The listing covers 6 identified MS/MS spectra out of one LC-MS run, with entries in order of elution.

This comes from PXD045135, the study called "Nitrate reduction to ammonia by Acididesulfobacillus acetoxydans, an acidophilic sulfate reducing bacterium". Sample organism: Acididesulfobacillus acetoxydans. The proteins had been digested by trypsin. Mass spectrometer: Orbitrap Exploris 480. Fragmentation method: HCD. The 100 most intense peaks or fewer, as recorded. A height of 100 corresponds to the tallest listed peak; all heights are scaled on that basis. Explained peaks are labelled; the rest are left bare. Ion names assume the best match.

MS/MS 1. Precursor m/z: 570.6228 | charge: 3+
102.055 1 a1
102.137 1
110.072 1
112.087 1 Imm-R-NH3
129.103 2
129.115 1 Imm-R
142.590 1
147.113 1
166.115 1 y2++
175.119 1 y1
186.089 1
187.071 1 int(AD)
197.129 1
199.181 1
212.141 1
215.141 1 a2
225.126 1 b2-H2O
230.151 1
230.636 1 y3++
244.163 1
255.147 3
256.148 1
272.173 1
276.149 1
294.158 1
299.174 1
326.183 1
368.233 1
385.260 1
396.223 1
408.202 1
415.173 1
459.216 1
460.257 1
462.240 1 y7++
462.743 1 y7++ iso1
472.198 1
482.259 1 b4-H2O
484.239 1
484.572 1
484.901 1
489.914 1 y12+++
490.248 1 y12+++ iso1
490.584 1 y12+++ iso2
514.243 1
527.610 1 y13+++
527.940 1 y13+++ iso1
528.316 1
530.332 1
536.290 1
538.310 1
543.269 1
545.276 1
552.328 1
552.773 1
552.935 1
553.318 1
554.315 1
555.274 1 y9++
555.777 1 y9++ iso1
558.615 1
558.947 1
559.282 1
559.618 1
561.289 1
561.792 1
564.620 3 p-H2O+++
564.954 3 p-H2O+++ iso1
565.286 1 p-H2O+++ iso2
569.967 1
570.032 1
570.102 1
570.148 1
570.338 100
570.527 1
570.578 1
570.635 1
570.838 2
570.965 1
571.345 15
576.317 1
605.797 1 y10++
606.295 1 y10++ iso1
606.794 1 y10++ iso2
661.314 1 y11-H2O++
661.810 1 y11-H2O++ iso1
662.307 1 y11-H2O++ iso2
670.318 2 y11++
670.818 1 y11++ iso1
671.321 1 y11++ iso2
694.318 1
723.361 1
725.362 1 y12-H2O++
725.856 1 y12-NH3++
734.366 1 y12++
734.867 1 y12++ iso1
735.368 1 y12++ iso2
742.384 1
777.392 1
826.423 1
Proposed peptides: {"ELKETADKYGDERR": 0.99}
Theoretical neutral mass: 1708.8380 Da
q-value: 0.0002
Observed mass: 1708.847 Da

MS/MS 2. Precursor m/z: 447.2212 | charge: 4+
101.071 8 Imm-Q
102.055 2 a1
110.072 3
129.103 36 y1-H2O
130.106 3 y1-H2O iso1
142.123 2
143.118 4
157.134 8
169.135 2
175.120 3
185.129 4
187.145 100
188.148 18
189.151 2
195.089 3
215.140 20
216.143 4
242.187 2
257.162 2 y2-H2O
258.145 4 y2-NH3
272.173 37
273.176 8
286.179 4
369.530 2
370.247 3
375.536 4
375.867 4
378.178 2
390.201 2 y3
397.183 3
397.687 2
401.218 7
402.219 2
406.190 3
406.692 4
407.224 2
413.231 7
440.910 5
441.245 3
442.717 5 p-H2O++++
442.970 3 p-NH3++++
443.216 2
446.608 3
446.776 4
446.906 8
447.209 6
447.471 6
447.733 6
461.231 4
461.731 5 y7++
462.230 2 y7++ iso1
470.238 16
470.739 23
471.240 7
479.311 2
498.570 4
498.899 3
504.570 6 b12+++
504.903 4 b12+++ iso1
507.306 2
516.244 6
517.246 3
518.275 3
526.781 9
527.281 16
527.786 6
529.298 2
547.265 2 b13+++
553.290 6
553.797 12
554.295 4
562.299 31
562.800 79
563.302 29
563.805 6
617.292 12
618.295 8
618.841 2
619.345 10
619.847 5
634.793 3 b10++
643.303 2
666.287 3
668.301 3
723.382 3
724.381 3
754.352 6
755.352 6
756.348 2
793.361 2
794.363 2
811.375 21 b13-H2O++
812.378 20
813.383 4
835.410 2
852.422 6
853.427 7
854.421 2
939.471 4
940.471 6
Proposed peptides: {"EGSRDRYFQEKDQK": 0.90}
Theoretical neutral mass: 1784.8442 Da
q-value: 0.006
Observed mass: 1784.856 Da
Looks chimeric with: TLALKGHTDEPR [z=3] - 175.120 -> y1, 215.140 -> b2, 272.173 -> y2, 286.179 -> b3, 401.218 -> y3, 516.244 -> y4, 617.292 -> y5, 754.352 -> y6, 939.471 -> y8

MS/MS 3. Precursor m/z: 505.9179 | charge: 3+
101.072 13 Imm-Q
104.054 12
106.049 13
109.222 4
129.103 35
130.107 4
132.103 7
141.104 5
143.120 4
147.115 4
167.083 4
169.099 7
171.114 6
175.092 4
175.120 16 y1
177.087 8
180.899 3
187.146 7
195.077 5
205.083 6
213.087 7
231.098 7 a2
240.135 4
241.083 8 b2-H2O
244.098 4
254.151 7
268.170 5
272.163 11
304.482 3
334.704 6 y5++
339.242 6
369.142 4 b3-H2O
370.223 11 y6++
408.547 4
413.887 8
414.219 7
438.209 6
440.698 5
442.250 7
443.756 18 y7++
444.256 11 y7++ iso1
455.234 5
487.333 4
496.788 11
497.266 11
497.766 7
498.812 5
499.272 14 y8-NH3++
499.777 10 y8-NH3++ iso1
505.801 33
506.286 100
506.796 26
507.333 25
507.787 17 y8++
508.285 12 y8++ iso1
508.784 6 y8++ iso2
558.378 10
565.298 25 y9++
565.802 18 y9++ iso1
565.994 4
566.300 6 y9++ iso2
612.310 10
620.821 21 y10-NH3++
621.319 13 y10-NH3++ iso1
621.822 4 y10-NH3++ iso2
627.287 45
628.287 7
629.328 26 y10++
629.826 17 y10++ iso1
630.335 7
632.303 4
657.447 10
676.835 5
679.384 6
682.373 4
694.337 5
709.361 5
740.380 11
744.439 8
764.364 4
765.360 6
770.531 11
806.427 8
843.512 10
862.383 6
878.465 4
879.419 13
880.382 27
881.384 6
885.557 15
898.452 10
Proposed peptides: {"EEQDQFALRSHR": 0.99}
Theoretical neutral mass: 1514.7226 Da
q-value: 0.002
Observed mass: 1514.732 Da

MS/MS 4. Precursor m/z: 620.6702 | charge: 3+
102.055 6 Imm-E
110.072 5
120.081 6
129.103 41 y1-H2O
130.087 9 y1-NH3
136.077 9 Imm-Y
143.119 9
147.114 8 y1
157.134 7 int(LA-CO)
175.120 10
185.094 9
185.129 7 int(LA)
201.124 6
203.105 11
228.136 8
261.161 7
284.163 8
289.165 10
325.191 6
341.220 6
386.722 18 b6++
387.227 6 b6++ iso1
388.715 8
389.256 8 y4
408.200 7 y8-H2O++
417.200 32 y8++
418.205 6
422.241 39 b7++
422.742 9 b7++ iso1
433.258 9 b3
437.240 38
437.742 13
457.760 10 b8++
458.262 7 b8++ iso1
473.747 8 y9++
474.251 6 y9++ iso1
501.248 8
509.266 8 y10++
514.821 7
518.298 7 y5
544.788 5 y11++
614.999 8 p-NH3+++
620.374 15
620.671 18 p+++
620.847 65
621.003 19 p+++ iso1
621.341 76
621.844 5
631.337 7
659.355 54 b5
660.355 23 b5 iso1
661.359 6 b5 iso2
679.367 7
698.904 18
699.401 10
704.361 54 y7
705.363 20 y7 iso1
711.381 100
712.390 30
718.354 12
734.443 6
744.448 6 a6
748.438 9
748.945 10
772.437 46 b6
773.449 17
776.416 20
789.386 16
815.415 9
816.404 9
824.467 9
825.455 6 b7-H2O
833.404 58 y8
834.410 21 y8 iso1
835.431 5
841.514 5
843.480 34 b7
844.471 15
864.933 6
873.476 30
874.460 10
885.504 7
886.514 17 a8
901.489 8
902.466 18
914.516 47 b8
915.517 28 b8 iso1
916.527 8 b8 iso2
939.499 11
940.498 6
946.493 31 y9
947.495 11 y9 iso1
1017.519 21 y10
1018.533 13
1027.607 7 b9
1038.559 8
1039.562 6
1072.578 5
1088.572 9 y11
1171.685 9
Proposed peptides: {"RYLPELAALEGEEGGKK": 0.99}
Theoretical neutral mass: 1858.9789 Da
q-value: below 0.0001
Observed mass: 1858.989 Da
Looks chimeric with: TTVDIPLPDGGR [z=2] - 175.120 -> y1, 203.105 -> b2, 289.165 -> y3, 501.248 -> y5, 711.381 -> y7, 824.467 -> y8, 939.499 -> y9, 1038.559 -> y10

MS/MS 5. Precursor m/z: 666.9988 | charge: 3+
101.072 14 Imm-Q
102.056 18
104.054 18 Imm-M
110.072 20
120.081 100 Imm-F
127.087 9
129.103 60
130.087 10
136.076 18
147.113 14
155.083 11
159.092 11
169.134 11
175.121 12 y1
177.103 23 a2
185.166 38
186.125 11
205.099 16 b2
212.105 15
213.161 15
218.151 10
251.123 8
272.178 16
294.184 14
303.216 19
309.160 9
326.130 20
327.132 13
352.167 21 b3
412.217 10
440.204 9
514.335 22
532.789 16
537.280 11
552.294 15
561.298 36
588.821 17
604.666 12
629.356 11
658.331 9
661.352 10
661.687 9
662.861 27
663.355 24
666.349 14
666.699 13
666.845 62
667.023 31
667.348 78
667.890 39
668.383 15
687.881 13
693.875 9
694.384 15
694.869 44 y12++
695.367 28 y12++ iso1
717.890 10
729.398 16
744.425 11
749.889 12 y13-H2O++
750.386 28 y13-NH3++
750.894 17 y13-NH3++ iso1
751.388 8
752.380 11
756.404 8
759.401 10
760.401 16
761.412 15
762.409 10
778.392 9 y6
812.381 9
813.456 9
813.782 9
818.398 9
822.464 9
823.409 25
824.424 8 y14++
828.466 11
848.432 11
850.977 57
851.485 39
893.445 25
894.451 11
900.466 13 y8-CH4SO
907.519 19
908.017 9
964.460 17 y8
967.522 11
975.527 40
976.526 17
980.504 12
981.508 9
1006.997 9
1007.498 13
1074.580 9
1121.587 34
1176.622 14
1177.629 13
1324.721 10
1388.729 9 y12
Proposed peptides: {"GFFMQPTILADVDNKM[+15.9949]R": 0.90}
Theoretical neutral mass: 1997.9703 Da
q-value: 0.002
Observed mass: 1997.975 Da
Looks chimeric with: MGHIELAAPVSHIWYFK [z=3] - 147.113 -> y1, 294.184 -> y2, 326.130 -> b3, 752.380 -> b7, 980.504 -> y7, 1176.622 -> y9

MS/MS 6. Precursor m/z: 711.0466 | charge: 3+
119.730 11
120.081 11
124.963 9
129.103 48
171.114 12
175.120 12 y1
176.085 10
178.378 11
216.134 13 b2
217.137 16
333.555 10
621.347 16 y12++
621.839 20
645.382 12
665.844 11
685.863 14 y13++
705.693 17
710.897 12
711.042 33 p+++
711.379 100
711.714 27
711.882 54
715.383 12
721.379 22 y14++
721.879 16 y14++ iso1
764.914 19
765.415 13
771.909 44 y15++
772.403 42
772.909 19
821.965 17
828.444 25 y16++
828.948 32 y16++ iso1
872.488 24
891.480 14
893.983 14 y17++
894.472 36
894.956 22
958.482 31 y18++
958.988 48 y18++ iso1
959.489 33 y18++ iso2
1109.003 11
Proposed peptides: {"SKEMLTAEGQAAAAAQLRER": 0.90}
Theoretical neutral mass: 2130.0852 Da
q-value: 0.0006
Observed mass: 2130.118 Da